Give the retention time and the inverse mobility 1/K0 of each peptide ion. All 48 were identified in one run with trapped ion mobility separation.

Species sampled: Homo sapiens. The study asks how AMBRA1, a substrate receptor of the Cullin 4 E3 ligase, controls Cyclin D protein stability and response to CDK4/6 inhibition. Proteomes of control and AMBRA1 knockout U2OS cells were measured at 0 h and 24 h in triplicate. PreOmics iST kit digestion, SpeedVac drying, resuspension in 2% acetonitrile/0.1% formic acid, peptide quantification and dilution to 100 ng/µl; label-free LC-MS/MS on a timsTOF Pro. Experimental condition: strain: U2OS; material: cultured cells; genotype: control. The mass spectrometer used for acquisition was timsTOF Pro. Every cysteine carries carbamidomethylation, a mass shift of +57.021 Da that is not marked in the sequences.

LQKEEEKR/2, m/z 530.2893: 1.6 min, 1/K0 0.887
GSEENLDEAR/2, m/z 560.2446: 3.7 min, 1/K0 0.869
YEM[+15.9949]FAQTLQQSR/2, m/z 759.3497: 14.7 min, 1/K0 1.006
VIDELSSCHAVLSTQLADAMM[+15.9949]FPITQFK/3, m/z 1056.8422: 34.1 min, 1/K0 1.098
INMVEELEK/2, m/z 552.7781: 18.2 min, 1/K0 0.890
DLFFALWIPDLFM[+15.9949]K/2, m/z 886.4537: 46.4 min, 1/K0 1.122
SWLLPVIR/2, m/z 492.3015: 28.0 min, 1/K0 0.857
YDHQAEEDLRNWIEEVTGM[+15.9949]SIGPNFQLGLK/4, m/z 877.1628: 38.1 min, 1/K0 0.928
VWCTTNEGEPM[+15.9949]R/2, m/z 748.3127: 9.3 min, 1/K0 1.010
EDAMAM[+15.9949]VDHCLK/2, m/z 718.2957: 13.2 min, 1/K0 1.037
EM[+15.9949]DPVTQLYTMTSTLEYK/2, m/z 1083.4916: 30.3 min, 1/K0 1.244
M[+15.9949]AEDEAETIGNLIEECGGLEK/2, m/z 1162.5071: 27.5 min, 1/K0 1.241
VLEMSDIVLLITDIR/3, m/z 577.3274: 42.8 min, 1/K0 0.862
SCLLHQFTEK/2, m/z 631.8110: 13.8 min, 1/K0 0.945
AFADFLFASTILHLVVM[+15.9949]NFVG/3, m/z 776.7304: 47.2 min, 1/K0 1.012
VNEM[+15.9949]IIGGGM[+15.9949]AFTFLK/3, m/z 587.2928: 26.9 min, 1/K0 0.901
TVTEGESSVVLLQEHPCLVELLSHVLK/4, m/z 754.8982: 36.8 min, 1/K0 1.026
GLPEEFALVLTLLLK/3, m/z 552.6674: 47.1 min, 1/K0 0.878
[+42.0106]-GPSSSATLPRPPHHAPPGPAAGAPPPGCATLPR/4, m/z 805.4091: 34.8 min, 1/K0 1.025
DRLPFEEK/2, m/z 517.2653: 11.6 min, 1/K0 0.858
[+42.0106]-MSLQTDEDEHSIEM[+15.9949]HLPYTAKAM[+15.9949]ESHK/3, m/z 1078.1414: 33.5 min, 1/K0 1.154
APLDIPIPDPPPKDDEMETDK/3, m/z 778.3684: 22.9 min, 1/K0 0.929
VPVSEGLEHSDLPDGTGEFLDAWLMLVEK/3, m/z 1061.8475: 41.5 min, 1/K0 1.071
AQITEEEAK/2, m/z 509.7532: 1.0 min, 1/K0 0.856
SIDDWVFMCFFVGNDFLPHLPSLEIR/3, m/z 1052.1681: 46.6 min, 1/K0 1.059
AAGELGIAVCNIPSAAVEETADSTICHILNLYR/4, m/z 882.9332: 41.3 min, 1/K0 1.078
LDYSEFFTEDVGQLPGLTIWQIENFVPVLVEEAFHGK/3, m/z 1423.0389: 47.1 min, 1/K0 1.249
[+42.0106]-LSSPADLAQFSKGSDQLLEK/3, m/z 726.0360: 30.9 min, 1/K0 0.902
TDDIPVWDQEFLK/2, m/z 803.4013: 27.0 min, 1/K0 1.079
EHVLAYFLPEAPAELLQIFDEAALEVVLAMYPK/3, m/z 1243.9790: 47.2 min, 1/K0 1.203
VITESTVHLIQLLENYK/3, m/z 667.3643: 32.0 min, 1/K0 0.939
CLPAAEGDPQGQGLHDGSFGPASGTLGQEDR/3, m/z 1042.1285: 19.0 min, 1/K0 1.051
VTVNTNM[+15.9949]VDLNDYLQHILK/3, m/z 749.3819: 30.2 min, 1/K0 0.996
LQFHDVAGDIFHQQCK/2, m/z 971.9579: 20.6 min, 1/K0 1.168
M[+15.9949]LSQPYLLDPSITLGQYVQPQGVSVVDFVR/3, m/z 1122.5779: 37.9 min, 1/K0 1.149
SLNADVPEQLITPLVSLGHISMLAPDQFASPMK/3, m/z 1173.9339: 40.6 min, 1/K0 1.151
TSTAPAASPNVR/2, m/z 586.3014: 5.7 min, 1/K0 0.886
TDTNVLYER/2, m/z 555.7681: 10.8 min, 1/K0 0.878
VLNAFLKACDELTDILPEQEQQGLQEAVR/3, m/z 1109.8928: 40.8 min, 1/K0 1.249
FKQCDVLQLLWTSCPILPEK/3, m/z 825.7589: 35.4 min, 1/K0 1.032
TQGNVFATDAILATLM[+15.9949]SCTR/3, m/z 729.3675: 32.3 min, 1/K0 0.988
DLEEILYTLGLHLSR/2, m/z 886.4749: 40.6 min, 1/K0 1.166
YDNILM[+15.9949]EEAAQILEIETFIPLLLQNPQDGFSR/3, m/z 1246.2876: 47.0 min, 1/K0 1.194
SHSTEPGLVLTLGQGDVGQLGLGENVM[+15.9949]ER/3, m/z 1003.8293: 27.0 min, 1/K0 1.074
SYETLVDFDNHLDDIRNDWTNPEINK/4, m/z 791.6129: 28.3 min, 1/K0 0.980
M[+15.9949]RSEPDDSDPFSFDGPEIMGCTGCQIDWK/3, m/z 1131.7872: 28.2 min, 1/K0 1.063
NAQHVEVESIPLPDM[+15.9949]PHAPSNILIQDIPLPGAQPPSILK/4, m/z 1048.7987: 33.3 min, 1/K0 1.064
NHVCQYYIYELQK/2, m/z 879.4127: 17.9 min, 1/K0 1.099